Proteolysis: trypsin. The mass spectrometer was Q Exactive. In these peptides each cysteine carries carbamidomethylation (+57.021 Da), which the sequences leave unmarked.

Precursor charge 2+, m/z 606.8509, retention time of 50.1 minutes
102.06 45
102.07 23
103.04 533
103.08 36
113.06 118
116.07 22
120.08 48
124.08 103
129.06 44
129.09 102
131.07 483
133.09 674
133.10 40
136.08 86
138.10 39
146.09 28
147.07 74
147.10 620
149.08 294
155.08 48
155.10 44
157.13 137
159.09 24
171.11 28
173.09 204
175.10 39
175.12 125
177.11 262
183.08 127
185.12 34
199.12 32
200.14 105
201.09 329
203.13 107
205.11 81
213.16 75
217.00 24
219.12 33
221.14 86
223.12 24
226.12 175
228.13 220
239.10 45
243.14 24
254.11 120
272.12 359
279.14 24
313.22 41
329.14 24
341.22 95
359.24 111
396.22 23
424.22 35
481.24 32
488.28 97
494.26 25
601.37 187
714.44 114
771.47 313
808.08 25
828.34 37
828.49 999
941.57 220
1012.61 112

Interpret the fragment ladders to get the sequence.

The 2+ precursor at m/z 606.8509 corresponds to a neutral mass of 1211.687 Da.

y-ion ladder, read starting at the C-terminus, from H2O plus a proton (19.018):
y1 175.12: +156.10 = R
y3 359.24: +184.12 = perhaps A + L/I (order unknown)
y4 488.28: +129.04 = E
y5 601.37: +113.09 = L/I
y6 714.44: +113.07 = L/I
y7 771.47: +57.03 = G
y8 828.49: +57.02 = G
y10 1012.61: +184.12 = perhaps A + L/I (order unknown)
Beyond the last y ion, up to the whole peptide (MH+): 200.08 = perhaps A + E (order unknown)

b ladder from the N-terminus, baseline proton = 1.007:
b2 201.09: +200.08 = perhaps A + E (order unknown)
b3 272.12: +71.03 = A

Across the two ladders, b 272.12 to the complement of y 828.49: 113.09 = L/I

Partial sequence: [200.08]ALGGLLE[184.12]R. Each L may be isoleucine.

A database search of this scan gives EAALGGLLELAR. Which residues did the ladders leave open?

EA accounts for the 200.08 gap (calc. 200.080).
LA accounts for the 184.12 gap (calc. 184.121).
The whole peptide comes to 1211.687 Da, against 1211.687 measured.

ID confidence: very high, 99%
Fragment annotation: 102.06 = a1 | 173.09 = a2 | 175.12 = y1 | 183.08 = b2-H2O | 201.09 = b2 | 228.13 = internal LGG | 254.11 = b3-H2O | 272.12 = b3 | 341.22 = internal LGGL | 359.24 = y3 | 424.22 = b5-H2O | 481.24 = b6-H2O | 488.28 = y4 | 601.37 = y5 | 714.44 = y6 | 771.47 = y7 | 828.49 = y8 | 1012.61 = y10